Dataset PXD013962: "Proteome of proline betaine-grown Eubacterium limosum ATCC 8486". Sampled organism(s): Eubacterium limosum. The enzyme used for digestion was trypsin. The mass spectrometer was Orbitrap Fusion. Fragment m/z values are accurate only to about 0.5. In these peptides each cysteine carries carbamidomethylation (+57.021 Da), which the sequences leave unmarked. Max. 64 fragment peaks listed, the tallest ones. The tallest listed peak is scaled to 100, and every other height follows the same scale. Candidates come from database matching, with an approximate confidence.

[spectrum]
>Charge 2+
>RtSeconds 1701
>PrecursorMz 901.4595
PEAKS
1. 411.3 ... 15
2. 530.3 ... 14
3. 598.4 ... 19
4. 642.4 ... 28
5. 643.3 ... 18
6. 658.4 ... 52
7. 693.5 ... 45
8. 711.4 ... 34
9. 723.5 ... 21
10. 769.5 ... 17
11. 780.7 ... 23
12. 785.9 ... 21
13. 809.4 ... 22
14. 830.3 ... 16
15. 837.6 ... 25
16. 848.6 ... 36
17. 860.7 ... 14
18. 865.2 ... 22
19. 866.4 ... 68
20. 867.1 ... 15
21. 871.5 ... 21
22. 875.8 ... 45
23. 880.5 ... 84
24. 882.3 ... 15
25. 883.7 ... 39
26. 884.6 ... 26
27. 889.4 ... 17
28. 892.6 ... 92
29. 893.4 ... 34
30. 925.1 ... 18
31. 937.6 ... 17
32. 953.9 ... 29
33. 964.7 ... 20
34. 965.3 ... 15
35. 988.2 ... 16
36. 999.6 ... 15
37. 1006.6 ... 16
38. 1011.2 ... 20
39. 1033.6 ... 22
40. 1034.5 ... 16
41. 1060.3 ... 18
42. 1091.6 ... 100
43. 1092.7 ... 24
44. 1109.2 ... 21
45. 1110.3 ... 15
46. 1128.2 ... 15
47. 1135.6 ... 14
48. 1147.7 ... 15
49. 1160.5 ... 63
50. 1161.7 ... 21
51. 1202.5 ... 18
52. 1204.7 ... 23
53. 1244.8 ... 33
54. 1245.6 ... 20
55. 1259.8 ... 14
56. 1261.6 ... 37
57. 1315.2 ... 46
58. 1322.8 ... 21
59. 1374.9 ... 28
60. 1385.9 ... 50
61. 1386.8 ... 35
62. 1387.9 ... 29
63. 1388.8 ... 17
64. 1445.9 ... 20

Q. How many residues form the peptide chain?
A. It contains 15 residues.

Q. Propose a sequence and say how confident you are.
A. ENIALNNMEDKIEIR (99%)

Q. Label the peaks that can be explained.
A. y4 (530.3) | y5 (658.4) | y8 (1033.6) | y9 (1147.7) | y10 (1261.6) | y11 (1374.9) | y12 (1445.9) | y12²⁺ (723.5) | b7 (769.5) | b12 (1385.9) | b12²⁺ (693.5) | b4-NH3 (411.3) | p-H2O²⁺ (892.6) | y8 M+1 (1034.5) | b12 M+1 (1386.8)

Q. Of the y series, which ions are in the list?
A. y4, y5, y8, y9, y10, y11 and y12.

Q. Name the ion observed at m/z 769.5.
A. The peak at m/z 769.5 comes from b7, that is, the first 7 residues (ENIALNN), charge 1+.

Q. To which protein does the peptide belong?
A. Ribosomal protein L11 methyltransferase (prmA, A0AAC9QV57), residues 215 to 229.

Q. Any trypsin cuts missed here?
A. It contains 1, located after K11.